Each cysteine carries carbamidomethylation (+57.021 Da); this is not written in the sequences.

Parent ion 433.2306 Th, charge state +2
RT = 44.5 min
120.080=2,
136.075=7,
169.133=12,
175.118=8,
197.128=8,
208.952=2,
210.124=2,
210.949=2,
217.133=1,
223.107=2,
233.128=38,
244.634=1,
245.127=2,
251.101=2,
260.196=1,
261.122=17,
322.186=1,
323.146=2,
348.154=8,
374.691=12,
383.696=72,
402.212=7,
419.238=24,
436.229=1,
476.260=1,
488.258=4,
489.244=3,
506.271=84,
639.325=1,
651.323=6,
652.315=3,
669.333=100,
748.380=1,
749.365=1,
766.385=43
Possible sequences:
- VPYSPFR	0.99
Modifications: none; Bonds covered: 6 of 6; From protein: Protein LSM14 homolog B (LSM14B, Q9BX40); Location: 112-118
Annotated peaks: {"669.333": "y5", "506.271": "y4", "383.696": "y6 2+", "766.385": "y6", "233.128": "int(PY-CO)", "419.238": "y3", "261.122": "int(PY)", "169.133": "a2", "374.691": "y6-H2O 2+", "197.128": "b2", "348.154": "int(PYS)", "175.118": "y1", "136.075": "Imm-Y", "402.212": "y3-NH3", "651.323": "y5-H2O", "488.258": "y4-H2O", "489.244": "y4-NH3", "251.101": "int(YS)", "223.107": "int(YS-CO)", "120.080": "Imm-F", "245.127": "y4-NH3 2+", "322.186": "y2", "244.634": "y4-H2O 2+", "749.365": "y6-NH3", "748.380": "y6-H2O"}

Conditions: The sample material stems from Homo sapiens. Fragmentation type: HCD.